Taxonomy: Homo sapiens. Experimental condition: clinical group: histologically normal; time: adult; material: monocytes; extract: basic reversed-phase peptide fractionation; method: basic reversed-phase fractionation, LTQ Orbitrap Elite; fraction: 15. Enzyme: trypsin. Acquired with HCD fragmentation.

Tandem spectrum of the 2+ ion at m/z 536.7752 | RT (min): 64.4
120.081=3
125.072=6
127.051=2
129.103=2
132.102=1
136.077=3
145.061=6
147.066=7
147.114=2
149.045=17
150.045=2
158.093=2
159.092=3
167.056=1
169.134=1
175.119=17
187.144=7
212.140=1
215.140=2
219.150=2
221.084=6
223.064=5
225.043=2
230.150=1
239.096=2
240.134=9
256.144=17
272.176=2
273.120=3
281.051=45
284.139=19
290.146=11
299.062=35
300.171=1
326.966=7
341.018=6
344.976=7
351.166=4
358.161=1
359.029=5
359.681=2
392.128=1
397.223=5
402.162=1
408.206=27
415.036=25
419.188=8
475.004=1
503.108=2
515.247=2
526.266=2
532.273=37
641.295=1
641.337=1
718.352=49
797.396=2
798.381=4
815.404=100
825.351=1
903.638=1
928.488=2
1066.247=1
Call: [Carbamyl]-TIPWLEDR
Est. probability: 99%
Alternative assignments: nothing close
Modifications: carbamylation on the N-terminus
Chemical formula: C48H73N13O15
Calculated monoisotopic mass: 1071.5349 Da
Precursor mass error: +0.9 ppm
Neutral mass: 1071.536 Da
Peak annotations: [(175.119, "y1"), (290.146, "y2"), (419.188, "y3"), (532.273, "y4"), (718.352, "y5"), (359.681, "y5²⁺"), (815.404, "y6"), (408.206, "y6²⁺"), (928.488, "y7"), (145.061, "b1"), (158.093, "y1-NH3"), (273.120, "y2-NH3"), (402.162, "y3-NH3"), (515.247, "y4-NH3"), (351.166, "y5-NH3²⁺"), (797.396, "y6-H2O"), (798.381, "y6-NH3"), (240.134, "b2-H2O"), (230.150, "a2"), (256.144, "int. PW-CO"), (272.176, "int. WL-CO"), (284.139, "int. PW"), (300.171, "int. WL"), (358.161, "int. LED"), (397.223, "int. IPW"), (526.266, "int. PWLE"), (641.295, "int. PWLED"), (159.092, "imm(W)")]